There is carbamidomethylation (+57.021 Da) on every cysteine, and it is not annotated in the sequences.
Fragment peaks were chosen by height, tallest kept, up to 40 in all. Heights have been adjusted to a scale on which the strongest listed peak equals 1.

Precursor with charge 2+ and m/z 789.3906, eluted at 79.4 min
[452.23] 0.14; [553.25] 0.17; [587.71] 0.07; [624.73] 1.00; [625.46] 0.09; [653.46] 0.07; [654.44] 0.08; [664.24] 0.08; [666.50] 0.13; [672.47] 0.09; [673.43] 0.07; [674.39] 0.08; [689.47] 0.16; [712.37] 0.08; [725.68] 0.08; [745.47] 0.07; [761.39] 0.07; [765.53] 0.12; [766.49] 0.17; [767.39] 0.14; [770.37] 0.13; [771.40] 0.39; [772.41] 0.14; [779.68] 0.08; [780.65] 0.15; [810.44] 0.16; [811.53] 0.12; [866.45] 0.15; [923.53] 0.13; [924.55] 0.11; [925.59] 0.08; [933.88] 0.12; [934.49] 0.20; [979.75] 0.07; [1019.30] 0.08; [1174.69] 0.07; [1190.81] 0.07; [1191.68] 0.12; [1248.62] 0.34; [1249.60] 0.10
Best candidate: SLEPGDLAELTYGGR
Estimated probability: 99%
Runners-up: nothing close
PTMs: none | Chemical formula: C68H108N18O25 | Cleavages seen: 6 of 14 | Source protein: Molybdopterin oxidoreductase, iron-sulfur binding subunit (MXAN_6079, Q1CZF9) | Residues: 674-688 | Species: Myxococcus xanthus
Peak identities: 452.23 y4+; 553.25 y5+; 624.73 y12++; 666.50 y6+; 689.47 y13++; 712.37 b7+; 780.65 prec-H2O++; 866.45 y8+; 1248.62 y12+; 1249.60 y12+ M+1

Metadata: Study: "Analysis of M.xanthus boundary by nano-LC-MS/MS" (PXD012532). The sample is from Myxococcus xanthus DK 1622. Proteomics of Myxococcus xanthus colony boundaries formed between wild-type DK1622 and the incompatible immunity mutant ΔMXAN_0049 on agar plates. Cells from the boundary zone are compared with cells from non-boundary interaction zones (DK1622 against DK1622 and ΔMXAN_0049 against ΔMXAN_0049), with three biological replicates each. Sample conditions: strain: DK1622; material: colony cells from interaction zone; medium: CTT agar (1.5%); pairing: wild type with wild type (non-boundary); genotype: wild type. The protease used was trypsin. Run on LTQ Orbitrap Velos, fragmented with CID. Fragment tolerance: 0.5 m/z.